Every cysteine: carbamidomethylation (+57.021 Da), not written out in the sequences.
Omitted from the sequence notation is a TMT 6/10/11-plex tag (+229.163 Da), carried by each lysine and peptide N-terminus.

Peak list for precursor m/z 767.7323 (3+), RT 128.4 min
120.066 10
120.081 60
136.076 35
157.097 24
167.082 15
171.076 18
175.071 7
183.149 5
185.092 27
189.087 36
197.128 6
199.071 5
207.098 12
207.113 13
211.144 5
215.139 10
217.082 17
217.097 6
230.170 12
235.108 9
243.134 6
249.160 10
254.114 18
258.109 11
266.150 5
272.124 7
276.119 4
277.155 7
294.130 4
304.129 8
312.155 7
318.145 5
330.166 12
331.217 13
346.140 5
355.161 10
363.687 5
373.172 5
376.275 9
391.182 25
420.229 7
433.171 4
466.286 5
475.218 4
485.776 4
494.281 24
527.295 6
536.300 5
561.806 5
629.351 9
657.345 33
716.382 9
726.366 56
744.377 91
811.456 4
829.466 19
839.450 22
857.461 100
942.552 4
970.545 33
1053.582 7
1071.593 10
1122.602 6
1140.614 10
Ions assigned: 120.066 (y_1), 207.098 (y_2), 294.130 (y_3), 391.182 (y_4), 331.217 (b_1), 494.281 (b_2), 657.345 (b_3), 744.377 (b_4), 857.461 (b_5), 970.545 (b_6), 1071.593 (b_7), 189.087 (y_2-H2O), 276.119 (y_3-H2O), 373.172 (y_4-H2O), 726.366 (b_4-H2O), 839.450 (b_5-H2O), 1053.582 (b_7-H2O), 1140.614 (b_8-H2O), 466.286 (a_2), 629.351 (a_3), 716.382 (a_4), 829.466 (a_5), 942.552 (a_6), 157.097 (internal-PS-CO), 167.082 (internal-PS-H2O), 175.071 (internal-SS), 183.149 (internal-LP-CO), 185.092 (internal-PS), 197.128 (internal-IT-H2O), 199.071 (internal-SE-H2O), 207.113 (internal-SF-CO), 211.144 (internal-LP), 215.139 (internal-IT), 217.082 (internal-SE), 217.097 (internal-SF-H2O), 235.108 (internal-SF), 243.134 (internal-EL), 249.160 (internal-LY-CO), 254.114 (internal-PSS-H2O), 272.124 (internal-PSS), 277.155 (internal-LY), 312.155 (internal-SEL-H2O), 330.166 (internal-SEL), 120.081 (Imm-F), 136.076 (Imm-Y), 230.170 (intact tag)
Best hit: TYYSLITSFSELYLPSST [99%]
Modifications: only the fixed ones; Formula: C105[13C]4H162N19[15N]O34; Calculated mass: 2300.1667 Da; Mass error: +3.6 ppm; Share of listed intensity explained: 88%; Bonds covered: 11 of 17; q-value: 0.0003; Protein's organism: Homo sapiens

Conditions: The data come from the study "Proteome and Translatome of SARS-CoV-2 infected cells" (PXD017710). Taxonomy: Homo sapiens. The sample: run type: fraction series; material: cells; fraction: 6. Proteins were proteolysed with trypsin. The instrument was Q Exactive HF, and the fragmentation method was HCD.